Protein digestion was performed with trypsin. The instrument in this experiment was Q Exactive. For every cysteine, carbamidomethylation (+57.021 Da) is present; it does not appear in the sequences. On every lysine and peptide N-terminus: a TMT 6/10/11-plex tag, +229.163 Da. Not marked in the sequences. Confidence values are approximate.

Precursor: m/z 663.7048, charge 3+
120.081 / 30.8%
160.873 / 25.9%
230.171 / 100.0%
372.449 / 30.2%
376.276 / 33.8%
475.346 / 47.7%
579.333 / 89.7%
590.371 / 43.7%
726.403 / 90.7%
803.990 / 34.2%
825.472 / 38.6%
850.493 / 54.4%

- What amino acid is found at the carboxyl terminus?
  That is lysine (K).

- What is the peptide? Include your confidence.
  {"YSVFVSNIPYDVK": "99%"}

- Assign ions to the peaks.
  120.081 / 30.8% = immonium F
160.873 / 25.9% = n/a
230.171 / 100.0% = tag ion
372.449 / 30.2% = n/a
376.276 / 33.8% = y1
475.346 / 47.7% = y2
579.333 / 89.7% = b3
590.371 / 43.7% = y3
726.403 / 90.7% = b4
803.990 / 34.2% = n/a
825.472 / 38.6% = b5
850.493 / 54.4% = y5

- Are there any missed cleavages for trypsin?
  Missed sites: 0.

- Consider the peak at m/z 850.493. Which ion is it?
  m/z 850.493 corresponds to y5, i.e. the last 5 residues (PYDVK), charge 1+.

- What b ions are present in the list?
  b3, b4 and b5.

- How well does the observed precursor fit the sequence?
  The calculated value is m/z 663.7081, and the resulting error is -5.0 ppm.